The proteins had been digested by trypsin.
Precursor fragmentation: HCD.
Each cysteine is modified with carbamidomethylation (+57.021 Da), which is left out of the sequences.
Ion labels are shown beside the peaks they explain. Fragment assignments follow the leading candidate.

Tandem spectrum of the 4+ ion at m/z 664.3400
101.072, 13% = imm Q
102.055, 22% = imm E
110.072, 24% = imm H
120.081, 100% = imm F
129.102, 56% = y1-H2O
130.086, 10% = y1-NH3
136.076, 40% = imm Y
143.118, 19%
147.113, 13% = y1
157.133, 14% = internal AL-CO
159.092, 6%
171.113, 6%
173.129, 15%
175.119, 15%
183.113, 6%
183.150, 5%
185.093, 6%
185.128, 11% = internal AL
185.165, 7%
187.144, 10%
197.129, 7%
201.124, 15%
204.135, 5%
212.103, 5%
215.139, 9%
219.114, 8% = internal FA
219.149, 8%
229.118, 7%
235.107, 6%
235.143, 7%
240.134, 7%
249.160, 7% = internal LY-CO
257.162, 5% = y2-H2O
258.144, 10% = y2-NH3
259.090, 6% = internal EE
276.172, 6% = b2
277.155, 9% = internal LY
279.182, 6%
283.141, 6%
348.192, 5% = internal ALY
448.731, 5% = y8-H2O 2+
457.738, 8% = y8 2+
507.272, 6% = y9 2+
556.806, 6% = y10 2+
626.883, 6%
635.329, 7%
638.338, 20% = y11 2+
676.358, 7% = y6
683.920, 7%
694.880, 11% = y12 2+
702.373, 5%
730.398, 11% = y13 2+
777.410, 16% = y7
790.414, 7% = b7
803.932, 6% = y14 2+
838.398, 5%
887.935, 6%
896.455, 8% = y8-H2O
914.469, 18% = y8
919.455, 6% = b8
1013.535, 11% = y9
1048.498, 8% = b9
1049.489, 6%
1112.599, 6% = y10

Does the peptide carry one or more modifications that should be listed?
No, none to report.

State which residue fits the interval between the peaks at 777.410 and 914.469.
The two peaks differ by 137.059; this matches histidine (H), residue mass 137.059.

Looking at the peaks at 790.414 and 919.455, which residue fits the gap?
The gap is 129.041, which matches glutamate (E), residue mass 129.043.

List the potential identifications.
FKIENSAEEFALYVVHTSGEKQK, very high

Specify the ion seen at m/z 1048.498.
m/z 1048.498 represents b9, namely the first 9 residues (FKIENSAEE), charge 1+.

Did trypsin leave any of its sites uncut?
The missed-cleavage count is 2, with no cut after K2 and K21.